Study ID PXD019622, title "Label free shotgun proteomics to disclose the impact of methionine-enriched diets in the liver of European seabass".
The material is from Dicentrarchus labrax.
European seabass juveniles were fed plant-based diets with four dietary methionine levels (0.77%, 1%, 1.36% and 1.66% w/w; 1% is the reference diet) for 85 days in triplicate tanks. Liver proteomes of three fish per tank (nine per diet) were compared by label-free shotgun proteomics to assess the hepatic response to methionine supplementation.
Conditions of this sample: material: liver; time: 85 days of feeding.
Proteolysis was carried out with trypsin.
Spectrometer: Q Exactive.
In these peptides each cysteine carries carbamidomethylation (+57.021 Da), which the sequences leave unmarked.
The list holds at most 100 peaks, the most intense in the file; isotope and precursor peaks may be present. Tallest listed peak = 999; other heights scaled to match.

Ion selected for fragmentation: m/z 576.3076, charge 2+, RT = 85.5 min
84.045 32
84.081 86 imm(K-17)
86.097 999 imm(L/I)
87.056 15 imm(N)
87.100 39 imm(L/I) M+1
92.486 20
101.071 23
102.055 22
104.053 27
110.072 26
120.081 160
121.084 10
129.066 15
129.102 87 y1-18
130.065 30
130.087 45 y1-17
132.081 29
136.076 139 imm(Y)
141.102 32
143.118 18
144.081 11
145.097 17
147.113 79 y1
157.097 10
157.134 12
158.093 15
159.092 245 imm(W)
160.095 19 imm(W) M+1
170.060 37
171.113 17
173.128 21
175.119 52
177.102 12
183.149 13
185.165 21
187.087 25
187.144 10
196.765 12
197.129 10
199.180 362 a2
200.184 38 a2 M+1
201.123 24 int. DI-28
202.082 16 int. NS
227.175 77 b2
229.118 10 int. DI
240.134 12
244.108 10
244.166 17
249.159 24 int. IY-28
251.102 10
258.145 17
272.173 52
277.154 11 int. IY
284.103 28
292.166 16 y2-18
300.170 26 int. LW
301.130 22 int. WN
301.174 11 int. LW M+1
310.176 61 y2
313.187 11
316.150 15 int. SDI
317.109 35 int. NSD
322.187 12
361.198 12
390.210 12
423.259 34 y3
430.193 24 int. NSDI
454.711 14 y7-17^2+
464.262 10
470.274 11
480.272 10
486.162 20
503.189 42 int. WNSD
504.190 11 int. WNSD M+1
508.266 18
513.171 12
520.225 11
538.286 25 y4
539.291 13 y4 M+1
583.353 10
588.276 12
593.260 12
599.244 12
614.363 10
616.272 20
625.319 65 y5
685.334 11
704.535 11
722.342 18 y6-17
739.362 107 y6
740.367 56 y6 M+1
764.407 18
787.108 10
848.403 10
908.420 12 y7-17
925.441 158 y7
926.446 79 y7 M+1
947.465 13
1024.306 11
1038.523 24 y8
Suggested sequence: ILWNSDIYK
Confidence in the match: 99%
Mods: none
Theoretical neutral mass: 1150.6023 Da
Precursor error: -1.4 ppm
Backbone bonds with an ion: 8 of 8
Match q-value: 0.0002
Protein: Trimethyllysine dioxygenase, mitochondrial (tmlhe, A0A8P4FWU6)
Measured neutral mass: 1150.601 Da
Order taken from the database: none